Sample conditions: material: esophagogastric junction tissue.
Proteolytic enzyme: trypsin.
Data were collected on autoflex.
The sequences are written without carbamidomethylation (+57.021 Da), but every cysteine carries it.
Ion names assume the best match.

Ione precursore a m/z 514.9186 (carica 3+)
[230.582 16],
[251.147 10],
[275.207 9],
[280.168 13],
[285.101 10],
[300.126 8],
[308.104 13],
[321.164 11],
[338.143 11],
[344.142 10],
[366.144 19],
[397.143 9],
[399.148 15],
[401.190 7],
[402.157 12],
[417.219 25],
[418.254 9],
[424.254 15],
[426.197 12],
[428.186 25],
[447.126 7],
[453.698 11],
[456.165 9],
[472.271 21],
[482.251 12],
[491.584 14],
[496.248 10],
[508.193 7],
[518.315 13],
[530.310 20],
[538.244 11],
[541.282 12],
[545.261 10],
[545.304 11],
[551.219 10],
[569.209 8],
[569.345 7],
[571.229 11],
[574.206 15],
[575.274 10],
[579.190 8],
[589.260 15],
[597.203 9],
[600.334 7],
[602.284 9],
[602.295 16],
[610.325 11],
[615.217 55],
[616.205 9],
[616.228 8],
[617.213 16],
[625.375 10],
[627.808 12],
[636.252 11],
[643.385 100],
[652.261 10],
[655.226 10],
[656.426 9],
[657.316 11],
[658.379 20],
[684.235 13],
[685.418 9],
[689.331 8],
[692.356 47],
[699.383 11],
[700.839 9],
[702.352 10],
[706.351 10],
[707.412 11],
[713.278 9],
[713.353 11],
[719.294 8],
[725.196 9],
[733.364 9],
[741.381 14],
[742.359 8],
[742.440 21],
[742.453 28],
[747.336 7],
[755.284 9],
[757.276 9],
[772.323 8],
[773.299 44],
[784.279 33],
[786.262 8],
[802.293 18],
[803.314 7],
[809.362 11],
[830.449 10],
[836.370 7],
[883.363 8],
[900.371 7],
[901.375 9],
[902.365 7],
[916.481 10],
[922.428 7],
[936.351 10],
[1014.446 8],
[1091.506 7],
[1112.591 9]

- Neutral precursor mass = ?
  In daltons, 1541.734, from (m/z − 1.00728) × 3.

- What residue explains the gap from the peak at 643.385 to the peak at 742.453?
  The difference is 99.068, which corresponds to valine (V), residue mass 99.068.

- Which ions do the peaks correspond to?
    285.10 b2
  399.15 b3
  417.22 y3
  551.22 b5-CH4SO
  597.20 b5-H2O
  615.22 b5
  643.39 y5
  742.45 y6
  836.37 b7-CH4SO
  900.37 b7

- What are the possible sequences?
  M[Oxidation]HNDTWVLLNQR, very strong, 99%

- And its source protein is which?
  DNA dC->dU-editing enzyme APOBEC-3G (APOBEC3G, Q9HC16), residues 227 to 238.

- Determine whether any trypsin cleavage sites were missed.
  No missed sites.

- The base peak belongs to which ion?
  It is y5 at m/z 643.385: the last 5 residues (LLNQR), charge 1+.